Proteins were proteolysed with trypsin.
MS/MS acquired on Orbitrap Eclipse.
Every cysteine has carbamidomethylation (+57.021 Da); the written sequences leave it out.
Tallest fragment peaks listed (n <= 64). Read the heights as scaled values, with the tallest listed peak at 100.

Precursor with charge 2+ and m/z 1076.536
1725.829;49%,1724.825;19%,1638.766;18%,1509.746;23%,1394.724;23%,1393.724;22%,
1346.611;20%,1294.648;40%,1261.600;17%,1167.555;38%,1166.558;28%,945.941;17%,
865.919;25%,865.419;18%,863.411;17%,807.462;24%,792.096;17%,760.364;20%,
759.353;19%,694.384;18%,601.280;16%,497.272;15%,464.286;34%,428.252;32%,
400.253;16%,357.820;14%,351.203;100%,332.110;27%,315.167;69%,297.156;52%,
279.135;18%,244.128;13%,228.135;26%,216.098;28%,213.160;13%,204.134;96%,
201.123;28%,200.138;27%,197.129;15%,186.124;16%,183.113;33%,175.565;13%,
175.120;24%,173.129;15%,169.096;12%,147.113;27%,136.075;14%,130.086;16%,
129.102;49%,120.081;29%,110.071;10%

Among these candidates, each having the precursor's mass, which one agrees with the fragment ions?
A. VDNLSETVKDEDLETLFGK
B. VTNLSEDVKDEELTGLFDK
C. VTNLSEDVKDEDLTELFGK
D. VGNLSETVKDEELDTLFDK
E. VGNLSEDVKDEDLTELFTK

Candidate C, VTNLSEDVKDEDLTELFGK. The matched b and y ions number 10 for A, 9 for B, 14 for C, 1 for D and 1 for E.

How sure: near certain
Ion assignments: 120.081: immonium F, 129.102: y1-18, 130.086: y1-17, 147.113: y1, 173.129: a2, 183.113: b2-18, 186.124: y2-18, 200.138: int. NL-28, 201.123: b2, 204.134: y2, 216.098: int. TN, 228.135: int. NL, 244.128: int. KD, 297.156: b3-18, 315.167: b3, 332.110: int. SED, 351.203: y3, 400.253: a4, 428.252: b4, 464.286: y4, 497.272: b5-18, 694.384: y6, 759.353: b7, 807.462: y7, 1166.558: y10, 1167.555: y10 isotope, 1294.648: y11, 1393.724: y12, 1394.724: y12 isotope, 1724.825: y15